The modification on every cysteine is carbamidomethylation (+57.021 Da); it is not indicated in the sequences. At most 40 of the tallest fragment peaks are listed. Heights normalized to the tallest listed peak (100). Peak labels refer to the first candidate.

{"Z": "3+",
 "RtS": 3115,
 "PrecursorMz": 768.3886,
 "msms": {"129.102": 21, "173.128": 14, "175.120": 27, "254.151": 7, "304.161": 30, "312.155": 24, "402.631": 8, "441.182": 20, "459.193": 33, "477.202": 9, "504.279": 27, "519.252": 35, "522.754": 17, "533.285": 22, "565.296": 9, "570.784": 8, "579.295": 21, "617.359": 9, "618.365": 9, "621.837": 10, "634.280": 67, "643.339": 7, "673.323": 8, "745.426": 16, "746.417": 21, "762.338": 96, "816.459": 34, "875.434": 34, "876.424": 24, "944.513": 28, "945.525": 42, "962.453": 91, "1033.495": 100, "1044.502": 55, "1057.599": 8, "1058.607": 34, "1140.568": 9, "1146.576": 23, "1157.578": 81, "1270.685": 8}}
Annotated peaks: 175.120 [y1]; 304.161 [y2]; 519.252 [y4]; 634.280 [y5]; 762.338 [y6]; 875.434 [y7]; 962.453 [y8]; 1033.495 [y9]; 1146.576 [y10]; 643.339 [b6]; 1044.502 [b11]; 522.754 [b11^2]; 1157.578 [b12]; 579.295 [b12^2]; 1140.568 [b12-NH3]; 570.784 [b12-NH3^2]
Best match: KSEQGLGSAEGLIASLQDSQER (confidence 99%)
Modified residues: none
Calculated monoisotopic mass: 2302.1401 Da
Error: +1.7 ppm
Matched intensity: 61%
Bonds covered: 11 of 21
Protein's organism: Homo sapiens
Precursor neutral mass: 2302.144 Da

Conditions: The biological material was derived from Homo sapiens. Protein digestion was performed with trypsin. Ion dissociation was performed by HCD.